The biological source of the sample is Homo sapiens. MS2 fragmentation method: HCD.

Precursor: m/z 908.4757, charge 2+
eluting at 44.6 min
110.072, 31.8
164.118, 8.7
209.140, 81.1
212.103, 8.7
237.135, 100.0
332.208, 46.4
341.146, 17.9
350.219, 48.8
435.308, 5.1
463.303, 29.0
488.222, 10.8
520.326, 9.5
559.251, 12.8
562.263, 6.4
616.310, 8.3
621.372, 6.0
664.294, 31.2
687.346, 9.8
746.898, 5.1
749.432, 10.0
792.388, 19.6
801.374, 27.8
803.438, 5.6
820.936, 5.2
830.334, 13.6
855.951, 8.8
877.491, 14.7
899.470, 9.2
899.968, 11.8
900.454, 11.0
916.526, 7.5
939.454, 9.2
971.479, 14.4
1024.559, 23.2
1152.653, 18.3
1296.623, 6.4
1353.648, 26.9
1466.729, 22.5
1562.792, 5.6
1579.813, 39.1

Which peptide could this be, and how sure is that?
1. HVILGTQQFKPNEFAS (very strong)

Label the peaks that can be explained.
H immonium = 110.07; a2 = 209.14; int. PN = 212.10; b2 = 237.14; b3-H2O = 332.21; int. PNE = 341.15; b3 = 350.22; a4 = 435.31; b4 = 463.30; b5 = 520.33; int. PNEFA = 559.25; b6 = 621.37; y6 = 664.29; b13++ = 746.90; b7 = 749.43; y7 = 792.39; b15++ = 855.95; b8 = 877.49; precursor-H2O++ = 899.47; precursor-NH3++ = 899.97; y8 = 939.45; b9 = 1024.56; b10 = 1152.65; y11 = 1296.62; y12 = 1353.65; y13 = 1466.73; y14-NH3 = 1562.79; y14 = 1579.81

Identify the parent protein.
Eukaryotic translation initiation factor 3 subunit D (EIF3D, O15371), residues 463 to 478.

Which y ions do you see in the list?
y6, y7, y8, y11, y12, y13 and y14.

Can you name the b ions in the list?
b2, b3, b4, b5, b6, b7, b8, b9, b10, b13 and b15.